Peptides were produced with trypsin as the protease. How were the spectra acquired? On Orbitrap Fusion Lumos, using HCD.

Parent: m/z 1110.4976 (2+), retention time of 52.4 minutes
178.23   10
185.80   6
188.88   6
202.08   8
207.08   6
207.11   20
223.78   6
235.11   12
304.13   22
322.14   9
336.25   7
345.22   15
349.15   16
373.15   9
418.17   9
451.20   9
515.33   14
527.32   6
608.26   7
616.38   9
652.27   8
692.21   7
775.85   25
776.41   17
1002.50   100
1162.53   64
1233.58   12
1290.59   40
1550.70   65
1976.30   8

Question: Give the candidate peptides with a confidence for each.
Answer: SFSFNSPYGAC[Carbamidomethyl]PEC[Carbamidomethyl]TGLGIR
Assignment confidence: secure

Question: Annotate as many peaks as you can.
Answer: 202.08 [int. NS], 207.11 [a2], 235.11 [b2], 304.13 [b3-H2O], 322.14 [b3], 345.22 [y3], 349.15 [int. SFN], 451.20 [b4-H2O], 515.33 [y5], 616.38 [y6], 652.27 [b6-H2O], 775.85 [y14(2+)], 776.41 [y7], 1002.50 [y9], 1162.53 [y10], 1233.58 [y11], 1290.59 [y12], 1550.70 [y14]

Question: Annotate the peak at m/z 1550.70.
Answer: mz=1550.70; ion=y14; description=the last 14 residues (PYGACPECTGLGIR), charge 1+

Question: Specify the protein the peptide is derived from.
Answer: UvrABC system protein A (uvrA, A0QYW4), residues 272 to 291.

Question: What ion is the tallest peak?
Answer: The ion y9 gives the peak at m/z 1002.50; it corresponds to the last 9 residues (PECTGLGIR), charge 1+.